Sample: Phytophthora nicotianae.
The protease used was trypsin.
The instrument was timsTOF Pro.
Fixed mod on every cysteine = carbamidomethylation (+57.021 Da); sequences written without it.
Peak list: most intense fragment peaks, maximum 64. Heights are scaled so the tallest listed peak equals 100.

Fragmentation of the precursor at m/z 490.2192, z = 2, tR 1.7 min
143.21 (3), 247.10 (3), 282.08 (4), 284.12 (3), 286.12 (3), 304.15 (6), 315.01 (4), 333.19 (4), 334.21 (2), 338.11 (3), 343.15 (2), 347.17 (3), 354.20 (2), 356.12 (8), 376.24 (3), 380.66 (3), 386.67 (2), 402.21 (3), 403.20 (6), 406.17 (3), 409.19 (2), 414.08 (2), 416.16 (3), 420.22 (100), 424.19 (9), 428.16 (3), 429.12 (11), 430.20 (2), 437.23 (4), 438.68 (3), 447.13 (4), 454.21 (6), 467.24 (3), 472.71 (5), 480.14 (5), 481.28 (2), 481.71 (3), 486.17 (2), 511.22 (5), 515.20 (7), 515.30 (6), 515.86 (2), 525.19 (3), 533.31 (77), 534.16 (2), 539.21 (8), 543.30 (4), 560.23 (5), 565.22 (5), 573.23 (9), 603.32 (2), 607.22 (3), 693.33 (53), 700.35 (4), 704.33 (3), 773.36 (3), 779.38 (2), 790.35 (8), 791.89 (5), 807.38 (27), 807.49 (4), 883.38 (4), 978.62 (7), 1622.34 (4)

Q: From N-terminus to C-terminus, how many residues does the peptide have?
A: Residue count: 9.

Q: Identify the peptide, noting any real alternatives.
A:
1) GDNCISTGR	99%

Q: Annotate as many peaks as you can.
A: 333.19 is y3, 347.17 is y6²⁺, 402.21 is y4-H2O, 403.20 is y4-NH3, 420.22 is y4, 429.12 is b4-H2O, 447.13 is b4, 515.30 is y5-H2O, 533.31 is y5, 693.33 is y6, 790.35 is y7-NH3, 807.38 is y7

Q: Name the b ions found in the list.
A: b4.